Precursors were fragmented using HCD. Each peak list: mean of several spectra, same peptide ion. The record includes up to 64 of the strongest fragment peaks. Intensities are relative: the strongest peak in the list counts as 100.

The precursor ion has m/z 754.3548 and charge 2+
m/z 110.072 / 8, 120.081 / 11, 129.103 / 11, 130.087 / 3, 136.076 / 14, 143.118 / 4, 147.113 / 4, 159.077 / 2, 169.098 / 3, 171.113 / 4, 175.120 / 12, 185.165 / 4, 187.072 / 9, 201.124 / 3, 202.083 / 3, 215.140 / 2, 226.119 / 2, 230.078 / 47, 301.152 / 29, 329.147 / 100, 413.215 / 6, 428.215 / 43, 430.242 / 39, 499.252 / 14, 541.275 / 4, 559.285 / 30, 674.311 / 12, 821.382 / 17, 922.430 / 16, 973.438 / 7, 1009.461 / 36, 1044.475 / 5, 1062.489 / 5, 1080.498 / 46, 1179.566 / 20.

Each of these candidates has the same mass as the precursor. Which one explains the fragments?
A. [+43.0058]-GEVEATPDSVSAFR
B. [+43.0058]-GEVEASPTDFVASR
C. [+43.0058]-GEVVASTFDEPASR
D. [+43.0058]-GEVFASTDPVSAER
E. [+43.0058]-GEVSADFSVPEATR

Which one? C, [+43.0058]-GEVVASTFDEPASR. Ion matches (b and y): 4 for A, 4 for B, 13 for C, 4 for D and 4 for E.

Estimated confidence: 0.99
Fragment annotation: 120.081: immonium F | 143.118: internal VA-CO | 159.077: internal AS | 169.098: internal PA | 171.113: internal VA | 175.120: y(1) | 202.083: a(2) | 230.078: b(2) | 301.152: a(3) | 329.147: b(3) | 413.215: y(4)-NH3 | 428.215: b(4) | 430.242: y(4) | 499.252: b(5) | 541.275: y(5)-H2O | 559.285: y(5) | 674.311: y(6) | 821.382: y(7) | 922.430: y(8) | 1009.461: y(9) | 1062.489: y(10)-H2O | 1080.498: y(10) | 1179.566: y(11)